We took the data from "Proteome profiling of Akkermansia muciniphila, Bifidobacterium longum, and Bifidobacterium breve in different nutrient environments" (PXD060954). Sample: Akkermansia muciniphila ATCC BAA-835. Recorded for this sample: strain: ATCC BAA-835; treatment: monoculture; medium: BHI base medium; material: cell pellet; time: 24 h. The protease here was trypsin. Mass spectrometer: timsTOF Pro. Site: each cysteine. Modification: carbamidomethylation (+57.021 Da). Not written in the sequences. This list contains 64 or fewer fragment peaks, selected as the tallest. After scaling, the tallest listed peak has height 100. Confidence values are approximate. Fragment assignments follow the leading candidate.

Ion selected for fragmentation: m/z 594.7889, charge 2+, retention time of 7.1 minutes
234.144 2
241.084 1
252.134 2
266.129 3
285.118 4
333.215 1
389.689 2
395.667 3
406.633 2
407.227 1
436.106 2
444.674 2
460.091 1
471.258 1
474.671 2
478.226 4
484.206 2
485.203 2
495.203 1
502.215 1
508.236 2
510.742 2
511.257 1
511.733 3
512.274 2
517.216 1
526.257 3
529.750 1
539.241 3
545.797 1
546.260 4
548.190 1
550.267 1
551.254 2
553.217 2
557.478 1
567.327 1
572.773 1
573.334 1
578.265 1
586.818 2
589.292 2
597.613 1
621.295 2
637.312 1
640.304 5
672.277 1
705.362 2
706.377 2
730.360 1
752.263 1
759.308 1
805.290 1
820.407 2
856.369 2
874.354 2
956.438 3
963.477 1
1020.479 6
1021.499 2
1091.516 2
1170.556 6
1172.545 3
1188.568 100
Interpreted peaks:
y2 234.14
y3 333.22
b9(2+) 478.23
b5 484.21
y9(2+) 510.74
y10(2+) 546.26
y7 820.41
b8 856.37
y9 1020.48
y10 1091.52
precursor 1188.57
First choice: PAAEDEKDVSK - 65%; other - 35%
Measured neutral mass: 1187.563 Da